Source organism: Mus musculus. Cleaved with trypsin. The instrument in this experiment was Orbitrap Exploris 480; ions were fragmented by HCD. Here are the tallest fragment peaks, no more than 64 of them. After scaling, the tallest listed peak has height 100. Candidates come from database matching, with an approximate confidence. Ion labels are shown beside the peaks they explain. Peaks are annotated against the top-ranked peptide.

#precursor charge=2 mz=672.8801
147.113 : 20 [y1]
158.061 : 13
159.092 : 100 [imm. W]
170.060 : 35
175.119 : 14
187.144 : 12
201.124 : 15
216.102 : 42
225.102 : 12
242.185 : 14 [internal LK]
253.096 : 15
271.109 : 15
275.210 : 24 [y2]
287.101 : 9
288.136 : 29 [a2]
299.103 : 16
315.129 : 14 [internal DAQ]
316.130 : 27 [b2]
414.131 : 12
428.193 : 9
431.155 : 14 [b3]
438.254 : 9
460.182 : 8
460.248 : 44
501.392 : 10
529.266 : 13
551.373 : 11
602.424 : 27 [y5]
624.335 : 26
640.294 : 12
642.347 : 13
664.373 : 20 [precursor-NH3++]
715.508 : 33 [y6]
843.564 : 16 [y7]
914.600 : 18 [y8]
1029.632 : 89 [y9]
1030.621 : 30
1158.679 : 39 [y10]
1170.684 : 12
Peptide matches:
1) WEDAQITLLKK 0.99
Formula: C62H101N15O18
Calculated monoisotopic mass: 1343.7449 Da
Share of listed intensity explained: 54%
Bonds covered: 8 of 10
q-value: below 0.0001
Organism: Mus musculus
Observed mass: 1343.746 Da
Stretches of unproven order: T7-L9